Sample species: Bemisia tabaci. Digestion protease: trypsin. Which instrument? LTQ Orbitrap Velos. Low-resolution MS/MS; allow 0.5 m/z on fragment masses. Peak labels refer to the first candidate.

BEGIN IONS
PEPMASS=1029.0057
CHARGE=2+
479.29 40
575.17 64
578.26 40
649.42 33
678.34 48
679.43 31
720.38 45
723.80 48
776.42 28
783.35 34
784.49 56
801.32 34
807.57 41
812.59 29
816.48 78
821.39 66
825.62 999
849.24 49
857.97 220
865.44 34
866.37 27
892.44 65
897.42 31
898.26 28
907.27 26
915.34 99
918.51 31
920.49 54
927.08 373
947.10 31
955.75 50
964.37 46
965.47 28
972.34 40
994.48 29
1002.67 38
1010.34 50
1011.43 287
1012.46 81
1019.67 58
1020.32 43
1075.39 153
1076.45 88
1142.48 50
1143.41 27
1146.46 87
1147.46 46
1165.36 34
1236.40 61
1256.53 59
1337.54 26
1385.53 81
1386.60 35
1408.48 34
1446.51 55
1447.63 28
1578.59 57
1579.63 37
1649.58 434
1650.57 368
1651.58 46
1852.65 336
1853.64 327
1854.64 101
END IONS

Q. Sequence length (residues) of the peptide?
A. Length: 20 residues.

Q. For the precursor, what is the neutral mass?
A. 2055.997 Da, the result of (m/z minus 1.00728) times 2.

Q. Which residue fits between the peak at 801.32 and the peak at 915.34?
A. The difference is 114.02, which corresponds to asparagine (N), residue mass 114.04.

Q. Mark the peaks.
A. [(1011.43, "b9-NH3 or y11-H2O"), (857.97, "y17++"), (915.34, "b8"), (1385.53, "y14"), (821.39, "y9"), (892.44, "y10"), (1236.40, "b11"), (1256.53, "y13"), (1578.59, "b15"), (1142.48, "y12"), (1010.34, "b9-H2O"), (720.38, "y8"), (578.26, "y6"), (479.29, "y5"), (1579.63, "b15 13C"), (1386.60, "y14 13C"), (801.32, "b7"), (783.35, "b7-H2O"), (1408.48, "b13"), (1165.36, "b10"), (649.42, "y7"), (897.42, "b8-H2O"), (1143.41, "y12 13C"), (1337.54, "b12")]

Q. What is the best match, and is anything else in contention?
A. NIDSNKENIHATAAVSSSAK (confidence 90%)

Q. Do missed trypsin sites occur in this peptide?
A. The number of missed sites is 1: after K6.

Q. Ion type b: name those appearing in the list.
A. b7, b8, b10, b11, b12, b13 and b15.

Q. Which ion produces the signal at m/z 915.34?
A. The peak at m/z 915.34 is the ion b8, which here means the first 8 residues (NIDSNKEN), charge 1+.

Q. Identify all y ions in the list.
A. y5, y6, y7, y8, y9, y10, y12, y13, y14 and y17.